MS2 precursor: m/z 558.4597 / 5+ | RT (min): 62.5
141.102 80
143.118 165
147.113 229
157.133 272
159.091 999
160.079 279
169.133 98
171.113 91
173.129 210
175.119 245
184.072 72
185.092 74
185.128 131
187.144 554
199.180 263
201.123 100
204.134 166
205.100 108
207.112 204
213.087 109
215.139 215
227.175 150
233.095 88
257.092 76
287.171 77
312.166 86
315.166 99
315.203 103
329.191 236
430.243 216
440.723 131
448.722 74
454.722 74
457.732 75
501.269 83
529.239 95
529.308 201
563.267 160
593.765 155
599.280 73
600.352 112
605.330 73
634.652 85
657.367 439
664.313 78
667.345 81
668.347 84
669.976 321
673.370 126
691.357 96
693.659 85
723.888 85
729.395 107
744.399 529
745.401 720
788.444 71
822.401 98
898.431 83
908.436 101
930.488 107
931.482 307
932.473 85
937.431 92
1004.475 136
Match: MTGSGIYAPDSPRAFHYDMKTEEGK
Assignment confidence: good, 90%
Theoretical neutral mass: 2787.2633 Da
Intensity explained: 18%
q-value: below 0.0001
Protein: Pantetheinase (VNN1, F6Z129)
Residues: 275-299
Species: Equus caballus
Stretches of unproven order: M1-T2, G3-Y7, P9-D10, S11-Y17, T21-E23
Fragment ions: 147.113 = y1, 204.134 = y2, 205.100 = a2, 233.095 = b2, 315.166 = y3-H2O, 529.239 = b6-H2O, 563.267 = y5, 599.280 = y15+++, 669.976 = y17+++, 691.357 = y6, 693.659 = y18+++, 822.401 = y7, 898.431 = y15++, 937.431 = y8, 1004.475 = y17++
Probably mixed in: ALWSGAVTPGR, charge 2, m/z 557.80; its peaks: 175.119 = y1, 185.128 = b2, 329.191 = y3, 430.243 = y4, 529.308 = y5, 657.367 = y7, 744.399 = y8

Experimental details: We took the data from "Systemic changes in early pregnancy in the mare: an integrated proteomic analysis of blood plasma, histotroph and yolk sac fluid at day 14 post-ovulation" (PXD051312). Biological source: Equus caballus. Enzymatic digestion was performed using trypsin. Fragmentation | HCD.